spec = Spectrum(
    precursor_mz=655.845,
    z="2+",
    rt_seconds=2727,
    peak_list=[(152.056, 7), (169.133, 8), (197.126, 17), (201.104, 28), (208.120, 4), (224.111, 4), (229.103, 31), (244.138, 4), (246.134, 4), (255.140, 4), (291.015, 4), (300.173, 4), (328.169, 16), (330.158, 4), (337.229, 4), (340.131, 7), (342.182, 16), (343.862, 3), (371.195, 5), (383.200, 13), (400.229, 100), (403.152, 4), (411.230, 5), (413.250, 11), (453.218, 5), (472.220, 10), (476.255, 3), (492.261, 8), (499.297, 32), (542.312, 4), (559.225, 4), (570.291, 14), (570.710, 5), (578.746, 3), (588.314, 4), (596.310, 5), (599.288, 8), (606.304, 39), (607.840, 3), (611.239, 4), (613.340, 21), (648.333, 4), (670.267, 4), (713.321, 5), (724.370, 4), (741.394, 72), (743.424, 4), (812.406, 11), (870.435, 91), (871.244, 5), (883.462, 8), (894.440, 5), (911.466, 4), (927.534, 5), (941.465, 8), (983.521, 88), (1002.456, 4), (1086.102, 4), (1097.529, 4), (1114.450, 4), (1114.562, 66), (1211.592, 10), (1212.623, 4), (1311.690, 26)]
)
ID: VPMLEQNVPGAR
How sure: very strong, 99%
Other candidates: -
Mods: none; Bond coverage: 8 of 11; Protein: Sulfotransferase 1B1 (Sult1b1, P52847); Measured neutral mass: 1309.675 Da; Residues whose order the peaks leave open: P9-R12
Assigned peaks:
169.13 a2
197.13 b2
300.17 a3
328.17 b3
342.18 int(PML)
371.20 y7 2+
383.20 y4-NH3
400.23 y4
492.26 y9 2+
499.30 y5
570.29 b5
596.31 y6-NH3
606.30 y11 2+
613.34 y6
713.32 int(PMLEQN)
724.37 y7-NH3
741.39 y7
812.41 b7
870.44 y8
883.46 a8
894.44 b8-NH3
911.47 b8
983.52 y9
1097.53 y10-NH3
1114.56 y10
1211.59 y11

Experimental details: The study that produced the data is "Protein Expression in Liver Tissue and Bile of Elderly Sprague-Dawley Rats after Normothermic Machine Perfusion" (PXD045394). Organism: Rattus norvegicus. Conditions of this sample: strain: Sprague-Dawley; material: liver tissue. The peptides result from digestion with trypsin. The instrument used was impact II.